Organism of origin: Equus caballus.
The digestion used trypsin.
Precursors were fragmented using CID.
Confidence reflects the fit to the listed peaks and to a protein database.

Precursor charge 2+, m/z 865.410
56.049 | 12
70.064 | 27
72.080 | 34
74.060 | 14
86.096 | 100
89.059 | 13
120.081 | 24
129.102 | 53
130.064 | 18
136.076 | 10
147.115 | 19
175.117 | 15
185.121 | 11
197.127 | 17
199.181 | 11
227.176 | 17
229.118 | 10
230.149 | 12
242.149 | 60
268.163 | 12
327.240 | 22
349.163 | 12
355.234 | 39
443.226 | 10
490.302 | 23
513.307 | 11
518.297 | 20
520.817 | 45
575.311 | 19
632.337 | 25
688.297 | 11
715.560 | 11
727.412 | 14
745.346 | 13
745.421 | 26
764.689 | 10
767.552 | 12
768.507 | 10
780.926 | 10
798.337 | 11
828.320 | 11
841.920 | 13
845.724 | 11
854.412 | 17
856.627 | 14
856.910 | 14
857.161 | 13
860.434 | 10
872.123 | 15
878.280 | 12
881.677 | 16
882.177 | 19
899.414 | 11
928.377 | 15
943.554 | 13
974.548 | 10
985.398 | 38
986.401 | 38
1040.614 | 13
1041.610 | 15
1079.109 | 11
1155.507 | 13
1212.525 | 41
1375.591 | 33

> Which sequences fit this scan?
GLALYGGLGMDFWCAR
ID confidence: 0.99

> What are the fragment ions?
86.096 immonium L/I, 120.081 immonium F, 136.076 immonium Y, 175.117 y1, 242.149 b3, 327.240 a4, 349.163 y3, 355.234 b4, 490.302 a5, 518.297 b5, 575.311 b6, 632.337 b7, 688.297 y12^2+, 727.412 b8-H2O, 745.421 b8, 928.377 y7, 985.398 y8, 986.401 y8 13C, 1155.507 y10, 1212.525 y11, 1375.591 y12

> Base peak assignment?
m/z 86.096 is labelled immonium L/I, which refers to the immonium ion of leucine or isoleucine.